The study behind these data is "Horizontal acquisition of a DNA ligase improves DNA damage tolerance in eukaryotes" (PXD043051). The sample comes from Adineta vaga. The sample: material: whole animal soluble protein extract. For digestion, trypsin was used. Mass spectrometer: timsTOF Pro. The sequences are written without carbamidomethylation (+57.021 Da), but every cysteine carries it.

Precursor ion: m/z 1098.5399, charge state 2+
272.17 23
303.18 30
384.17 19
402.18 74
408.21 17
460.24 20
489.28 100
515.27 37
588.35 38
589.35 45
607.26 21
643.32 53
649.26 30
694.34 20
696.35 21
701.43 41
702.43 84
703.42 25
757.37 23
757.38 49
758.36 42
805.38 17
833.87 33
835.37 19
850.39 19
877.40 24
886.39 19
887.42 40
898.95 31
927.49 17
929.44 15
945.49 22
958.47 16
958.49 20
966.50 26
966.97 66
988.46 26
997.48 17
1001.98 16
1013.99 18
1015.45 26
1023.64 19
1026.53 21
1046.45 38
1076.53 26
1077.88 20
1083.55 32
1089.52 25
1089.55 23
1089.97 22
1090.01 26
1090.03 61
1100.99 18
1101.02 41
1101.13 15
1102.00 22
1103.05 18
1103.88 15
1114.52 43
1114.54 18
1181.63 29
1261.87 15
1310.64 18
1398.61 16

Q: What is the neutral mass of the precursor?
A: 2195.065 Da. Working: subtract the proton mass 1.00728 from the m/z, then multiply by 2.

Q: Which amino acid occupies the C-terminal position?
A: It is arginine (R).

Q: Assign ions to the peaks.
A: 303.18 y3 +AGR; 489.28 y5 +SV; 588.35 y6 +V; 701.43 y7 +I; 945.49 y9 +ED; 1181.63 y11 +VH; 966.50 y17^2; 402.18 b3 +YTH; 515.27 b4 +L; 643.32 b5 +Q; 757.37 b6 +N; 886.39 b7 +E; 1015.45 b8 +E; 1114.52 b9 +V; 927.49 y9-18; 384.17 b3-18; 1089.52 p-18^2; 1090.03 p-17^2

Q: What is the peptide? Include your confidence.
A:
1. YTHLQNEEVHEDIVSVAGR (99%)

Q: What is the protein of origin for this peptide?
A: Lysine--tRNA ligase (XAT740_LOCUS18124, A0A814NPG5, Adineta ricciae), residues 469 to 487 (shared; other genes: 2).

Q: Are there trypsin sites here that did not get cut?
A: Zero.